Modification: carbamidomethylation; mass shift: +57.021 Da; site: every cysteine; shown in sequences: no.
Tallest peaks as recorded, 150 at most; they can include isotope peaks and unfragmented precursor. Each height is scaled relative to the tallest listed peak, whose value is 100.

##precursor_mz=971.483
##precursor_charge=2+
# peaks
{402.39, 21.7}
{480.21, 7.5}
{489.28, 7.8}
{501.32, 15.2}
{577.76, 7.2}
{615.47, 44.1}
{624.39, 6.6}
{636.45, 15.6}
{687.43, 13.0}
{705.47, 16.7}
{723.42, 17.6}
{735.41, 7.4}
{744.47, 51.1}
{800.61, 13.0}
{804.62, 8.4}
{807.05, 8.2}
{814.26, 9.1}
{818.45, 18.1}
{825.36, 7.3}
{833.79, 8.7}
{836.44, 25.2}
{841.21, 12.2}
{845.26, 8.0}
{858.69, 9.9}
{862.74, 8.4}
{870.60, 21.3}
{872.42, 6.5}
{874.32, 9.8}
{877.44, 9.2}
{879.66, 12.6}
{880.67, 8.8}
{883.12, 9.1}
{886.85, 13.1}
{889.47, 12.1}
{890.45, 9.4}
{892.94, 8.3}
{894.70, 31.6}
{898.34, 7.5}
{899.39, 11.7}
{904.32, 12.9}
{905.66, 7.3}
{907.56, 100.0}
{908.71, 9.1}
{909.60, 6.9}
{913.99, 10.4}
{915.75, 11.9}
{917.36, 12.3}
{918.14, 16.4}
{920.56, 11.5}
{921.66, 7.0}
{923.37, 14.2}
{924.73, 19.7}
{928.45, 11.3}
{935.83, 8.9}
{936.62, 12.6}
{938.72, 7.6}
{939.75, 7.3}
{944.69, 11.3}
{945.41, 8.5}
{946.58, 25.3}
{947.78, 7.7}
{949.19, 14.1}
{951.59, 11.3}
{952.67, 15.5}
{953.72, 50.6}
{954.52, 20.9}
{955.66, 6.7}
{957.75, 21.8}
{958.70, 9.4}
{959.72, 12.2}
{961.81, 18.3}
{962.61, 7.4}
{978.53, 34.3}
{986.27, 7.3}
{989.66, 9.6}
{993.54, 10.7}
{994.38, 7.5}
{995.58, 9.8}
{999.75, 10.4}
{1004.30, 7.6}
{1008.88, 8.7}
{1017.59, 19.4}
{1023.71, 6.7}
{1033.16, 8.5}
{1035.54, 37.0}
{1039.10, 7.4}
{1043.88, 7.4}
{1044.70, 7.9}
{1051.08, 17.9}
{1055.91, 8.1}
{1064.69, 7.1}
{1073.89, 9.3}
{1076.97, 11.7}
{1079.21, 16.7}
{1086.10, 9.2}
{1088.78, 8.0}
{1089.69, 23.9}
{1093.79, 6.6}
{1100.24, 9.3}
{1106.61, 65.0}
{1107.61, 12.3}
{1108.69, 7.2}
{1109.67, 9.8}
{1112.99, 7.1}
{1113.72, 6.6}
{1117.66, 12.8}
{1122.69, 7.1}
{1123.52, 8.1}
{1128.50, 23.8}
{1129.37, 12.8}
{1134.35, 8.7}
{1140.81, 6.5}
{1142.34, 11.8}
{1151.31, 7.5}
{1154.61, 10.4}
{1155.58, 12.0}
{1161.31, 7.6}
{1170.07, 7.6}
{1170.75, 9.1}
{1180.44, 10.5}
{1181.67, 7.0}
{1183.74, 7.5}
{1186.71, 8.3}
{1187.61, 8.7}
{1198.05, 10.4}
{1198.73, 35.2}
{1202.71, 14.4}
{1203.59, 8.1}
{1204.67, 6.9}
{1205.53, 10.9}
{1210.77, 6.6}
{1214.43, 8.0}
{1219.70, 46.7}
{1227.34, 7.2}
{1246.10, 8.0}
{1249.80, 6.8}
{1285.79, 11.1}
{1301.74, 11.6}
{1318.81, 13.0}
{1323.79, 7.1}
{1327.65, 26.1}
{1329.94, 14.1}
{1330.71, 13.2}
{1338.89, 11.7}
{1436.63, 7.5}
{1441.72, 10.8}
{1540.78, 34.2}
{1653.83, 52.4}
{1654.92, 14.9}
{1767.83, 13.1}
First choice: TTYEEVLQAYENVLNR (high, 99%)
Formula: C85H132N22O30 | Calculated monoisotopic mass: 1940.9480 Da | Share of listed intensity explained: 39% | Backbone bonds with an ion: 12 of 15 | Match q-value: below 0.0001 | Neutral mass: 1940.951 Da | Stretches of unproven order: Y3-E5
What each peak is: 402.39 (y3) | 501.32 (y4) | 615.47 (y5) | 624.39 (b5) | 723.42 (b6) | 744.47 (y6) | 818.45 (b7-H2O) | 836.44 (b7) | 870.60 (y14^2+) | 889.47 (y7-H2O) | 907.56 (y7) | 908.71 (y7 iso1) | 946.58 (b8-H2O) | 978.53 (y8) | 1017.59 (b9-H2O) | 1035.54 (b9) | 1106.61 (y9) | 1107.61 (y9 iso1) | 1198.73 (b10) | 1202.71 (y10-NH3) | 1203.59 (y10-NH3 iso1) | 1219.70 (y10) | 1301.74 (y11-NH3) | 1318.81 (y11) | 1327.65 (b11) | 1441.72 (b12) | 1540.78 (b13) | 1653.83 (b14) | 1654.92 (b14 iso1) | 1767.83 (b15)

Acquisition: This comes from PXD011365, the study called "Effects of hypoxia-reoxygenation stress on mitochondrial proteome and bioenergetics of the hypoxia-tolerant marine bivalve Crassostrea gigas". Sample species: Magallana gigas. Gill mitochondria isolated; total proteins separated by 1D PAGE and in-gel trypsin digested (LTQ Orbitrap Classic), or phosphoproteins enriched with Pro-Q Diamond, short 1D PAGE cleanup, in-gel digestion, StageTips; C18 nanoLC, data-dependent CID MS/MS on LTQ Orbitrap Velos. Experimental condition: material: gill mitochondria; extract: phosphoprotein-enriched mitochondrial proteins. Cleaved with trypsin. MS2 resolution: low (0.5 m/z tolerance).